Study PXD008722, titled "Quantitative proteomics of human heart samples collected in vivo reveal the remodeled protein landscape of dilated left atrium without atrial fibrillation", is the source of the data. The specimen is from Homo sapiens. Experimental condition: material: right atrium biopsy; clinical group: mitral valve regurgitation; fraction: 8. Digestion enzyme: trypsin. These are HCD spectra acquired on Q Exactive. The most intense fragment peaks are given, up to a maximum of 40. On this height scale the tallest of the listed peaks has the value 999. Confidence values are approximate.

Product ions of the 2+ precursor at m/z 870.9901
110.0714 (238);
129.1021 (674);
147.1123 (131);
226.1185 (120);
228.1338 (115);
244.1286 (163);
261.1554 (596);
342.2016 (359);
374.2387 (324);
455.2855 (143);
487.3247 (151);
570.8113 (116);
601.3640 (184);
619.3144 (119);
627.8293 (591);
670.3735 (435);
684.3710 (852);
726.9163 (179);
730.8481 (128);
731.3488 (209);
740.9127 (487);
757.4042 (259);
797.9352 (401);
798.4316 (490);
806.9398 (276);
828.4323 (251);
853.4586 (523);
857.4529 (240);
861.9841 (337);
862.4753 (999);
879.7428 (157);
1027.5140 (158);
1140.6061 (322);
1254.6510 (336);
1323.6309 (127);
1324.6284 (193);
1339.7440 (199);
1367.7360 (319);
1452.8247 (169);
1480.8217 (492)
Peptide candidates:
1. KVSGQGRDQALNLLNK	0.99
Mods: none | Calculated monoisotopic mass: 1739.9642 Da | Precursor error: +0.8 ppm | Matched intensity: 74% | Cleavages seen: 8 of 15 | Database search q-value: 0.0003 | Protein: Protein unc-45 homolog B (UNC45B, Q8IWX7) | Protein positions: 290-305 | Organism: Homo sapiens | Order not fixed by the main ion series: S3-D8, Q9-L11
Annotated peaks:
- y(1)-H2O, 129.1021
- y(1), 147.1123
- LN internal, 228.1338
- y(2)-NH3, 244.1286
- y(2), 261.1554
- y(3), 374.2387
- y(4), 487.3247
- b(11)^2+, 570.8113
- y(5), 601.3640
- b(12)-NH3^2+, 619.3144
- b(12)^2+, 627.8293
- b(13)^2+, 684.3710
- b(14)^2+, 740.9127
- y(14)^2+, 757.4042
- b(15)^2+, 797.9352
- y(15)-NH3^2+, 798.4316
- y(15)^2+, 806.9398
- b(8), 828.4323
- precursor-H2O^2+, 861.9841
- precursor-NH3^2+, 862.4753
- b(11), 1140.6061
- b(12), 1254.6510
- a(13), 1339.7440
- b(13), 1367.7360
- a(14), 1452.8247
- b(14), 1480.8217